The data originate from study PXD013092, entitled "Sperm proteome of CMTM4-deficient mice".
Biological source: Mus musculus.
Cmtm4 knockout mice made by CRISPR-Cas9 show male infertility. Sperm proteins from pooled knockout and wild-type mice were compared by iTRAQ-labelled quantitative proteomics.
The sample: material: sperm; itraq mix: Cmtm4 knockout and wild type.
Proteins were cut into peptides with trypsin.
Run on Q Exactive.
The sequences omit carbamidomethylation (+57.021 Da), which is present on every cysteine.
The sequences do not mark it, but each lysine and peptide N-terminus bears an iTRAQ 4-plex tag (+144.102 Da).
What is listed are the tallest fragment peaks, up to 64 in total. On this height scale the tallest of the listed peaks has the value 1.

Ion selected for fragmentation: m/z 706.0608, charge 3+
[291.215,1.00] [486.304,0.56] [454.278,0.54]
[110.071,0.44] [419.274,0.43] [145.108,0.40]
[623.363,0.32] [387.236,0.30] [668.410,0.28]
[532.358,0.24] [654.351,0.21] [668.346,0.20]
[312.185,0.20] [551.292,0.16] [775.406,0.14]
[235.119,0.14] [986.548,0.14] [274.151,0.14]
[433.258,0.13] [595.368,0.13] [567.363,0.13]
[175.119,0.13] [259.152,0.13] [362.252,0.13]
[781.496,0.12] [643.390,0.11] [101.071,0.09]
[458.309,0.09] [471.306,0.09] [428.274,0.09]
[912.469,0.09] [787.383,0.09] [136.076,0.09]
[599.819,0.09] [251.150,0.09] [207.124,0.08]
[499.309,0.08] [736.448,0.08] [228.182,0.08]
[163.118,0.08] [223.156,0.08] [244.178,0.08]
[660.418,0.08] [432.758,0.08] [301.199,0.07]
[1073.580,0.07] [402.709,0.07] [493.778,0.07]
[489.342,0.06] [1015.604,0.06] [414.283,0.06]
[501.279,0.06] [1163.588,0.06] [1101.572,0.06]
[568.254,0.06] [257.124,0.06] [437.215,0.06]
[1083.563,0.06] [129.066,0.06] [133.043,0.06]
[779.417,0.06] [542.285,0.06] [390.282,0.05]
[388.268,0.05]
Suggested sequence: NTSSNRPLSPHLTIYK
Chance of being right: 0.99
Modified residues: only the fixed ones
Calculated mass: 2115.1680 Da
Intensity explained: 44%
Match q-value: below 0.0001
Organism: Mus musculus
Precursor neutral mass: 2115.161 Da
Fragment ions: H immonium = 110.071, Y immonium = 136.076, intact tag = 145.108, b1 = 259.152, y1 = 291.215, b6^2 = 402.709, y2 = 454.278, b9-18^2 = 542.285, b9^2 = 551.292, y3 = 567.363, b10^2 = 599.819, b11^2 = 668.346, y4 = 668.410, b13^2 = 775.406, y5 = 781.496, b6-17 = 787.383, y7 = 1015.604, a9 = 1073.580, b9-18 = 1083.563, b9 = 1101.572